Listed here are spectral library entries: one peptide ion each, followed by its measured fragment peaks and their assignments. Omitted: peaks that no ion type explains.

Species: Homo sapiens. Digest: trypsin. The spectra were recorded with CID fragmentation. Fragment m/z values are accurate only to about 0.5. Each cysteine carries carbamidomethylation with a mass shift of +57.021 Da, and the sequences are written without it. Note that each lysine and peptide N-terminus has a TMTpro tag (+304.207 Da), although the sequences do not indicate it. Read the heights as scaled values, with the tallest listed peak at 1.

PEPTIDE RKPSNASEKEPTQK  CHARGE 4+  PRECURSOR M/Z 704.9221
<pre>
MZ 451.3 INT 0.25 y1
MZ 680.6 INT 0.88 y3
MZ 747.2 INT 0.30 b12+++
MZ 777.5 INT 1.00 y4
MZ 778.4 INT 0.44 y4 isotope
MZ 789.6 INT 0.41 b13+++
MZ 1020.6 INT 0.22 b10++
</pre>
Confidence in the match: 0.99